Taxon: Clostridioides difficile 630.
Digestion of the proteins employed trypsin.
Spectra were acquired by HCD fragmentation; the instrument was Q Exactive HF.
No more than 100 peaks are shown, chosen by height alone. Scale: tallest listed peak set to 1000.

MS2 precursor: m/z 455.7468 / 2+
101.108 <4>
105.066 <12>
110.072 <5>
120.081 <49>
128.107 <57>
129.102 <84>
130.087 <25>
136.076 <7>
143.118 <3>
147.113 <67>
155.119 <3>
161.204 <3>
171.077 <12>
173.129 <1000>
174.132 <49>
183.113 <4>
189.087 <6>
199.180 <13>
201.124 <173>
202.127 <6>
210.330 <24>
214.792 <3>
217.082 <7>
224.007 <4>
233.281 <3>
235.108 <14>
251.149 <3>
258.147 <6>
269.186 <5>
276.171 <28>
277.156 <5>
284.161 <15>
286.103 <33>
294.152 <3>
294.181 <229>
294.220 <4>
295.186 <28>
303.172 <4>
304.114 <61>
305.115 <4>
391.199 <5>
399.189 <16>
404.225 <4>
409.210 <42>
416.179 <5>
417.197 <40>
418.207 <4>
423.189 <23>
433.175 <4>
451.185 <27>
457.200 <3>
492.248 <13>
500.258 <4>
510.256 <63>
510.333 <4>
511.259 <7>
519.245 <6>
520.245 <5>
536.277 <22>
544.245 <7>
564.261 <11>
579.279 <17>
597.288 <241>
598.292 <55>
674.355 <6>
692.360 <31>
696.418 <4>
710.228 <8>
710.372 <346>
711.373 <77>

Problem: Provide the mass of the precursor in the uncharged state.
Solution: Multiplying (m/z − 1.00728) by 2 gives a neutral mass of 909.479 Da.

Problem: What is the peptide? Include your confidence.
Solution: SIISTDFK, 99%

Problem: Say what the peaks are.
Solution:
173.129 → a2
710.372 → y6
597.288 → y5
294.181 → y2
201.124 → b2
129.102 → y1-18
711.373 → y6 M+1
147.113 → y1
510.256 → y4
304.114 → int(STD)
598.292 → y5 M+1
120.081 → immonium F
174.132 → a2 M+1
409.210 → y3
417.197 → int(ISTD)
286.103 → int(STD-18)
692.360 → y6-18
295.186 → y2 M+1
276.171 → y2-18
451.185 → int(STDF)
130.087 → y1-17
579.279 → y5-18
492.248 → y4-18
171.077 → int(ST-18)
511.259 → y4 M+1
217.082 → int(TD)
189.087 → int(ST)
202.127 → b2 M+1
391.199 → y3-18
277.156 → y2-17
101.108 → immonium K
183.113 → b2-18
305.115 → int(STD) M+1

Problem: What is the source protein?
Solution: Phosphoglucosamine mutase (glmM, Q18CL0), residues 165 to 172.

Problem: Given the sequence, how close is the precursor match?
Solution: Calc. m/z 455.7477, error -1.9 ppm.